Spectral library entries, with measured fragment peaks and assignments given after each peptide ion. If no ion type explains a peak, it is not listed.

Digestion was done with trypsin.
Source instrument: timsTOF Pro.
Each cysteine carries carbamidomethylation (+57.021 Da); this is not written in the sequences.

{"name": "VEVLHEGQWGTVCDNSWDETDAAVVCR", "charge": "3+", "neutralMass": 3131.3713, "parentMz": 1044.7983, "mz_values": [3132.3699, 2699.1714, 2600.0884, 2529.0544, 2343.0125, 2054.8457, 1997.8915, 1811.7968, 1797.7040, 1793.7839, 1610.7157, 1495.6840, 1477.6750, 1408.6119, 1135.4994, 1020.4753, 891.4393, 790.3922, 675.3559, 604.3215, 533.2849, 434.2164, 335.1470], "intensity_values": [1.000, 0.064, 0.043, 0.019, 0.017, 0.021, 0.011, 0.044, 0.030, 0.012, 0.023, 0.021, 0.011, 0.011, 0.036, 0.028, 0.045, 0.018, 0.023, 0.026, 0.036, 0.017, 0.016], "assignment": ["precursor", "b24", "b23", "b22", "b20", "y18", "b17", "b16", "y15", "b16-H2O", "b14", "b13", "b13-H2O", "y12", "y10", "y9", "y8", "y7", "y6", "y5", "y4", "y3", "y2"]}
Probability: 0.99

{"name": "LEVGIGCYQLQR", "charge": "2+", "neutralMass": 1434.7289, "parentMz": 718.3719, "mz_values": [1304.6476, 1193.6024, 1094.5371, 1037.5171, 924.4330, 867.4120, 709.8525, 707.3813, 597.3079, 588.7962, 544.3183, 512.3083, 484.3111, 416.2601, 399.2206, 303.1759, 243.1313, 229.1165, 215.1382], "intensity_values": [0.019, 0.215, 0.582, 0.137, 1.000, 0.153, 0.022, 0.123, 0.126, 0.032, 0.068, 0.028, 0.071, 0.031, 0.124, 0.028, 0.061, 0.024, 0.031], "assignment": ["y11-H2O", "y10", "y9", "y8", "y7", "y6", "precursor-NH3 2+", "y5", "y10 2+", "y10-NH3 2+", "y4", "b5", "a5", "y3", "b4", "y2", "b2", "int(EV)", "a2"]}
Probability: 0.99

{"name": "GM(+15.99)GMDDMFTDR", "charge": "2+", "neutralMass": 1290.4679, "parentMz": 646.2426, "mz_values": [1170.4529, 1087.4128, 1030.3953, 899.3513, 784.3217, 690.2224, 669.2995, 623.1799, 614.7418, 614.2405, 538.2610, 391.1930], "intensity_values": [0.190, 1.000, 0.125, 0.657, 0.554, 0.050, 0.440, 0.048, 0.333, 0.313, 0.271, 0.143], "assignment": ["y10-CH4SO", "y9", "y8", "y7", "y6", "b7-CH4SO", "y5", "b6", "precursor-CH4SO 2+ 13C", "precursor-CH4SO 2+", "y4", "y3"]}
Probability: 0.99